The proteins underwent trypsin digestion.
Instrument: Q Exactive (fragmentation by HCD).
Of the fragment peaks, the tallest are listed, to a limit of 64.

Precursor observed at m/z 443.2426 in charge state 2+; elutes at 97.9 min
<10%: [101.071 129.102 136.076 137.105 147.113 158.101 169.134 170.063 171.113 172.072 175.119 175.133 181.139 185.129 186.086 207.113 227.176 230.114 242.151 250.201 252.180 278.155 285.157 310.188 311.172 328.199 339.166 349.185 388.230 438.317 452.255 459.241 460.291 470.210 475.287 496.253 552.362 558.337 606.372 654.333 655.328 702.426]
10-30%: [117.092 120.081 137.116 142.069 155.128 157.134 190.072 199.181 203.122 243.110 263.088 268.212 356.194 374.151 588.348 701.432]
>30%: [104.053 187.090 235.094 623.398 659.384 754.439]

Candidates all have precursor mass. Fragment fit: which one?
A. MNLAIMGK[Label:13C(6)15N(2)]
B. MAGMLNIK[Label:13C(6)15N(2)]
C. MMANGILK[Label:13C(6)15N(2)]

C = MMANGILK[Label:13C(6)15N(2)]. How many b and y ions match? 2 for A, 3 for B and 7 for C.

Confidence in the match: firm
Annotated peaks:
m/z 104.053: imm(M)
m/z 137.116: y1-18
m/z 155.128: y1
m/z 235.094: a2
m/z 243.110: int. ANG
m/z 250.201: y2-18
m/z 263.088: b2
m/z 268.212: y2
m/z 285.157: int. NGI
m/z 356.194: int. ANGI
m/z 374.151: int. MANG
m/z 438.317: y4
m/z 552.362: y5
m/z 606.372: y6-17
m/z 623.398: y6
m/z 754.439: y7